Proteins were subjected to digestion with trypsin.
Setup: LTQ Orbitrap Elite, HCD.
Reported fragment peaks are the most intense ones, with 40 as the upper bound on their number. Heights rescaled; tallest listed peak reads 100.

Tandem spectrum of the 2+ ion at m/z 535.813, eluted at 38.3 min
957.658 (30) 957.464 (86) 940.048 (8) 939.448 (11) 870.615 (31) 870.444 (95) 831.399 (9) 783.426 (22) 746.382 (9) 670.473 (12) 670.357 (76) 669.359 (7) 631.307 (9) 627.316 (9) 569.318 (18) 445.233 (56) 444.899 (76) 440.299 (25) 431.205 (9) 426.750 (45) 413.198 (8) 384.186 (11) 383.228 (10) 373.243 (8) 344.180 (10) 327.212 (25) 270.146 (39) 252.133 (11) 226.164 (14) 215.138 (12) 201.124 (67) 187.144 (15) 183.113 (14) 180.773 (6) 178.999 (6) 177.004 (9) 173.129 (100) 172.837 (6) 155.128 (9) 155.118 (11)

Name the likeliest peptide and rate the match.
LSSLTELTAK[Label:13C(6)15N(2)], near certain

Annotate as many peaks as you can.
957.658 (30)[n/a] 957.464 (86)[n/a] 940.048 (8)[n/a] 939.448 (11)[n/a] 870.615 (31)[n/a] 870.444 (95)[n/a] 831.399 (9)[n/a] 783.426 (22)[n/a] 746.382 (9)[n/a] 670.473 (12)[n/a] 670.357 (76)[n/a] 669.359 (7)[n/a] 631.307 (9)[n/a] 627.316 (9)[n/a] 569.318 (18)[n/a] 445.233 (56)[int. TELT] 444.899 (76)[n/a] 440.299 (25)[y4] 431.205 (9)[n/a] 426.750 (45)[y8-H2O++] 413.198 (8)[n/a] 384.186 (11)[n/a] 383.228 (10)[b4-H2O] 373.243 (8)[n/a] 344.180 (10)[int. LTE] 327.212 (25)[y3] 270.146 (39)[b3-H2O] 252.133 (11)[n/a] 226.164 (14)[y2] 215.138 (12)[n/a] 201.124 (67)[b2] 187.144 (15)[n/a] 183.113 (14)[b2-H2O] 180.773 (6)[n/a] 178.999 (6)[n/a] 177.004 (9)[n/a] 173.129 (100)[a2] 172.837 (6)[n/a] 155.128 (9)[y1] 155.118 (11)[n/a]

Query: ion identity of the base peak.
Peak at m/z 173.129, assigned a2: the first 2 residues (LS), charge 1+, minus CO.